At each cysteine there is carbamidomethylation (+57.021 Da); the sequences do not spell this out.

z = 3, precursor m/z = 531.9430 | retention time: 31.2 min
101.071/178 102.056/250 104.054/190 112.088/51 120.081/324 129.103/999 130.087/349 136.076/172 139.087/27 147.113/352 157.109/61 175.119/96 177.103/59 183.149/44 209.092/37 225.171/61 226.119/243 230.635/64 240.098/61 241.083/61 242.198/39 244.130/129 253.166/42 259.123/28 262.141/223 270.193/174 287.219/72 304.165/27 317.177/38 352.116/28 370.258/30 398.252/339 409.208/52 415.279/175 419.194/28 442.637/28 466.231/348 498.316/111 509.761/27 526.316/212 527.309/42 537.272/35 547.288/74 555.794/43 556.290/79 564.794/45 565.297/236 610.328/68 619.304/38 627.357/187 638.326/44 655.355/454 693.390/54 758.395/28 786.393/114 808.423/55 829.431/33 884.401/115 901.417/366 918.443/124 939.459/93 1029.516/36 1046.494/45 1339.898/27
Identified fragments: 101.07 (imm Q), 102.06 (imm E), 104.05 (imm M), 112.09 (imm R-NH3), 120.08 (imm F), 129.10 (y1-H2O), 130.09 (y1-NH3), 147.11 (y1), 242.20 (a2), 244.13 (y2-H2O), 253.17 (b2-NH3), 262.14 (y2), 270.19 (b2), 304.17 (int. VGF), 370.26 (a3), 398.25 (b3), 409.21 (y3), 419.19 (int. VGFD), 466.23 (y4), 498.32 (a4), 526.32 (b4), 547.29 (y5-H2O), 555.79 (b9-H2O^2), 556.29 (b9-NH3^2), 564.79 (b9^2), 565.30 (y5), 627.36 (a5), 638.33 (b5-NH3), 655.36 (b5), 693.39 (y6), 758.40 (a6), 786.39 (b6), 808.42 (y7), 884.40 (b7-NH3), 901.42 (b7), 939.46 (y8), 1029.52 (b8)
Proposed sequence: RIQQEMDKVGFDK
ID confidence: high, 99%
Not ruled out: -
Modified residues: none
Chemical formula: C68H112N20O22S
Theoretical neutral mass: 1592.7981 Da
Share of listed intensity explained: 78%
Bond coverage: 11 of 12
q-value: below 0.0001
Protein: Putative peptidase (ygeY, A0A0B7GUD4)
Stretches of unproven order: R1-I2

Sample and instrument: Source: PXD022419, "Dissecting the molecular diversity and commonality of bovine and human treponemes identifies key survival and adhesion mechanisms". Protein digestion was performed with trypsin. The peptides were measured on Q Exactive.